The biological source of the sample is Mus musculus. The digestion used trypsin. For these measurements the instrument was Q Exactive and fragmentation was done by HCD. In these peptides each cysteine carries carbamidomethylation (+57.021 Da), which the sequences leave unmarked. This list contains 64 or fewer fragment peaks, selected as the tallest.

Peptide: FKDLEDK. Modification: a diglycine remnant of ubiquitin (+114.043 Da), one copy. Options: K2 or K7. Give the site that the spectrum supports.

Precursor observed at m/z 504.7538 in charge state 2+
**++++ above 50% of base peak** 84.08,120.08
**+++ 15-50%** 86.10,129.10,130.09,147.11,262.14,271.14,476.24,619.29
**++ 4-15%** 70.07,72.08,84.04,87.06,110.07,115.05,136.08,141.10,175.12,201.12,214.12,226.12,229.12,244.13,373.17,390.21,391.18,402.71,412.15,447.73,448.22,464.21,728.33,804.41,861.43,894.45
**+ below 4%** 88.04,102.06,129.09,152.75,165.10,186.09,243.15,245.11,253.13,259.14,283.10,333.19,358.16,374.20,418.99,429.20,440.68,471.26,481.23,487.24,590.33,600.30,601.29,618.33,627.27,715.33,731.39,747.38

y1 at 147.11, y2 at 262.14 and y5 at 619.29: consistent with K2, not with K7. The residue carrying it is K2: FK[+114.0429]DLEDK.

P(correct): 98%
Assigned peaks:
| m/z | ion |
|---|---|
| 84.04 | Imm-E-H2O |
| 84.08 | Imm-K-NH3 |
| 86.10 | Imm-L/I |
| 88.04 | Imm-D |
| 102.06 | Imm-E |
| 120.08 | Imm-F |
| 129.10 | y1-H2O |
| 130.09 | y1-NH3 |
| 147.11 | y1 |
| 201.12 | int. DL-CO |
| 229.12 | int. DL |
| 244.13 | y2-H2O |
| 245.11 | y2-NH3 |
| 262.14 | y2 |
| 358.16 | int. DLE |
| 373.17 | y3-H2O |
| 390.21 | b2 |
| 391.18 | y3 |
| 471.26 | int. K[+114.0429]DL |
| 487.24 | b3-H2O |
| 590.33 | a4 |
| 600.30 | int. K[+114.0429]DLE |
| 601.29 | b4-NH3 |
| 618.33 | b4 |
| 619.29 | y5 |
| 747.38 | b5 |
| 861.43 | y6 |